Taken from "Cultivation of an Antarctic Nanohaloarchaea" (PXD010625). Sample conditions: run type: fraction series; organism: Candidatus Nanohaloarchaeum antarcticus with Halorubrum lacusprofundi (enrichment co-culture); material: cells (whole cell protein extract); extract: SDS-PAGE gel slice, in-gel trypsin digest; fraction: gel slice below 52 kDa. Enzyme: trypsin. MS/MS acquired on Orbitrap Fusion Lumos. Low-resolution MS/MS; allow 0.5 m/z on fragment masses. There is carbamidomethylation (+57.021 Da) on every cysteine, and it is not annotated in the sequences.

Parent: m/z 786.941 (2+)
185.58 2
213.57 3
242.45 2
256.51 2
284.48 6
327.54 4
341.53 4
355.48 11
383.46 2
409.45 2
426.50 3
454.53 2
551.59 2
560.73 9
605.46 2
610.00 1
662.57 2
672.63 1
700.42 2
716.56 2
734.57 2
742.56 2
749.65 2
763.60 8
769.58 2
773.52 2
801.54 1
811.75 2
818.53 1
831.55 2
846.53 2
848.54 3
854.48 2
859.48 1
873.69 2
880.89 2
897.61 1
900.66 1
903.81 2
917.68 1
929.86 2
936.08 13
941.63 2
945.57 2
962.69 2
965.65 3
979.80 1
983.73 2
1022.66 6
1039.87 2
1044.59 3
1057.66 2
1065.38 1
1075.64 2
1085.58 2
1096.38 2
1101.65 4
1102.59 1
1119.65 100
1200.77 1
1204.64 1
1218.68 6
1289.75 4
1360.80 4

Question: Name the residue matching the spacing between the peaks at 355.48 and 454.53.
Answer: Measured gap 99.05 versus residue mass 99.07: a match to valine (V).

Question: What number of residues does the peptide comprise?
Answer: Residue count: 16.

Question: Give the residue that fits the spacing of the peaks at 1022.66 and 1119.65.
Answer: The peaks are 96.99 apart, matching proline (P) with residue mass 97.05.

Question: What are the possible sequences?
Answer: VLAAVPGSESGFALVR
Match confidence: firm

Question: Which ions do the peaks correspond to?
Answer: b(3) 284.48 | a(4) 327.54 | b(4) 355.48 | a(5) 426.50 | b(5) 454.53 | y(11)++ 560.73 | y(9) 965.65 | y(10) 1022.66 | y(11)-H2O 1101.65 | y(11) 1119.65 | y(12) 1218.68 | y(13) 1289.75 | y(14) 1360.80

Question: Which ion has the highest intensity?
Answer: The signal at m/z 1119.65 corresponds to y(11), namely the last 11 residues (PGSESGFALVR), charge 1+.